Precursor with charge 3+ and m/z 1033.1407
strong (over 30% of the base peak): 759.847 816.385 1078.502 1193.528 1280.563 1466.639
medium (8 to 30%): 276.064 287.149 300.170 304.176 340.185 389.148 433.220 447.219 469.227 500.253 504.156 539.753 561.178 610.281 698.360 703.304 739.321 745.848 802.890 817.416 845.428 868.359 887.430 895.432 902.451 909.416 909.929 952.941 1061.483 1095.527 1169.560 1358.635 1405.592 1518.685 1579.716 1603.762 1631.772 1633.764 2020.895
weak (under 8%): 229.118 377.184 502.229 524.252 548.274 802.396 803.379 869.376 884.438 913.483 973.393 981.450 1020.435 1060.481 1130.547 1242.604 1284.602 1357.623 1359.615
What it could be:
* FREPPAFGPMC(+57.02)DLLWSDPLEEYGNEK (firm, 99%)
PTMs: carbamidomethylation on C11 | Molecular formula: C140H201N33O43S2 | Calculated monoisotopic mass: 3096.3997 Da | Precursor error: +0.2 ppm | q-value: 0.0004 | Source protein: Serine/threonine-protein phosphatase (TRIADDRAFT_24726, B3RW45) | Location: 197-222 | Measured neutral mass: 3096.400 Da | Order taken from the database: F1-R2, P4-A6, C11-D12, G23-K26
Peak identities: 447.219 y4, 610.281 y5, 739.321 y6, 868.359 y7, 981.450 y8, 1078.502 y9, 539.753 y9 2+, 1193.528 y10, 1280.563 y11, 1466.639 y12, 1579.716 y13, 304.176 b2, 433.220 b3, 698.360 b6, 845.428 b7, 902.451 b8, 500.253 b9 2+, 1130.547 b10, 1405.592 b12, 703.304 b12 2+, 1518.685 b13, 759.847 b13 2+, 1631.772 b14, 816.385 b14 2+, 909.416 b15 2+, 952.941 b16 2+, 1060.481 y9-H2O, 1061.483 y9-NH3, 287.149 b2-NH3, 884.438 b8-H2O, 1603.762 a14, 229.118 int. DL, 276.064 int. C(+57.02)D, 300.170 int. LW, 340.185 int. PLE, 389.148 int. C(+57.02)DL, 469.227 int. PLEE, 502.229 int. C(+57.02)DLL, 504.156 int. PMC(+57.02)D

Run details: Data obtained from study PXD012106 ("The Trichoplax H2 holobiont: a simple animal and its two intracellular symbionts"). This one is from Trichoplax sp. H2. Sample details: material: whole animals. Protein digestion was performed with trypsin. MS/MS on Q Exactive, fragmentation by HCD.